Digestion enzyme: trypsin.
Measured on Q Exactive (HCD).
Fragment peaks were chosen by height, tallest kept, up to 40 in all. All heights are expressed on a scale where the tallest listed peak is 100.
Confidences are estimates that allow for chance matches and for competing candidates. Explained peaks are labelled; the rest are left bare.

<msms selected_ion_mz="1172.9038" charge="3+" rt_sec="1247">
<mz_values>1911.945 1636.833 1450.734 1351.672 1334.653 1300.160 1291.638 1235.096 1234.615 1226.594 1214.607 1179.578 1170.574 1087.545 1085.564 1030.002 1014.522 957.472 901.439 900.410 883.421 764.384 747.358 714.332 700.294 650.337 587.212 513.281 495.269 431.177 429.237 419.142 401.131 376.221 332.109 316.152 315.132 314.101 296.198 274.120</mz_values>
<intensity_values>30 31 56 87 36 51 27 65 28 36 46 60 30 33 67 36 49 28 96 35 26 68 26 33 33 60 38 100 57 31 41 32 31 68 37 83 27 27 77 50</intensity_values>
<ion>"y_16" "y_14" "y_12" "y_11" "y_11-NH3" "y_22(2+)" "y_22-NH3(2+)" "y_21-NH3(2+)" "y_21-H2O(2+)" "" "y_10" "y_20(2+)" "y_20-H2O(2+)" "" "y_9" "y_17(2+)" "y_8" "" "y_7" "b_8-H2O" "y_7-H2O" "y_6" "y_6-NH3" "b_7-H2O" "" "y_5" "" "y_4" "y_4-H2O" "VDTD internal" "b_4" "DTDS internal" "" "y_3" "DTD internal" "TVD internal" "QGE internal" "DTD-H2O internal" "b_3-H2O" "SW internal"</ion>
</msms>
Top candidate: LTVDTDSWLQGEIFTC[Propionamide]SVVHEALHNHHTQK
Assignment confidence: more likely than not